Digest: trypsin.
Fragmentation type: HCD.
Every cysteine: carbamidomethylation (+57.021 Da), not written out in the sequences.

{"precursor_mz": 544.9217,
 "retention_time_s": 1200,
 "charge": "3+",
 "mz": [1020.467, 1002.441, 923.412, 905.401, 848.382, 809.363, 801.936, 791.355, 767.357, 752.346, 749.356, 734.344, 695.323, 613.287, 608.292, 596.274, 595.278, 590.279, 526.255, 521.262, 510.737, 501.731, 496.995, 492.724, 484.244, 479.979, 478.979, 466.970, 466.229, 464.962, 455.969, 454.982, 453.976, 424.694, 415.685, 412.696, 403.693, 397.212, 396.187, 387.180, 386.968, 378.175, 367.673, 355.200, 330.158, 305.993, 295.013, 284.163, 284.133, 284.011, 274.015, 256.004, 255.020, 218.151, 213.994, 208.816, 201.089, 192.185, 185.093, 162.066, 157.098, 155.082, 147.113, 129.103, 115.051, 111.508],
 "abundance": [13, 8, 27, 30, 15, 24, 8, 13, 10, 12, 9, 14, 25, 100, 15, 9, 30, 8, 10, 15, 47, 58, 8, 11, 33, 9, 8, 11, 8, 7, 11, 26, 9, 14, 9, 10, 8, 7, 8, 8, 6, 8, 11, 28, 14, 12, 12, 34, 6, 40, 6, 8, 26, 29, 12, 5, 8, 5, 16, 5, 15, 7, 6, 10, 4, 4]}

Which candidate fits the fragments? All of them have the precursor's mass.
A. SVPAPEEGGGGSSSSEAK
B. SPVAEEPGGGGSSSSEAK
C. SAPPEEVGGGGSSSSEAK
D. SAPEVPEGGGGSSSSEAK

Answer B: SPVAEEPGGGGSSSSEAK. b and y ions matched to peaks: 11 for A, 16 for B, 9 for C and 10 for D.

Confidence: very strong
Assignments: 115.051 -> internal GG, 129.103 -> y1-H2O, 147.113 -> y1, 155.082 -> internal PG, 157.098 -> a2, 185.093 -> b2, 201.089 -> internal AE, 218.151 -> y2, 284.163 -> b3, 355.200 -> b4, 367.673 -> y8-H2O^2, 396.187 -> y9-H2O^2, 397.212 -> internal PVAE, 424.694 -> y10-H2O^2, 466.229 -> b5-H2O, 484.244 -> b5, 501.731 -> y12-H2O^2, 510.737 -> y12^2, 521.262 -> y5, 526.255 -> internal PVAEE, 590.279 -> y6-H2O, 595.278 -> b6-H2O, 608.292 -> y6, 613.287 -> b6, 695.323 -> y7, 749.356 -> b8-H2O, 752.346 -> y8, 767.357 -> b8, 791.355 -> y9-H2O, 809.363 -> y9, 848.382 -> y10-H2O, 905.401 -> y11-H2O, 923.412 -> y11, 1020.467 -> y12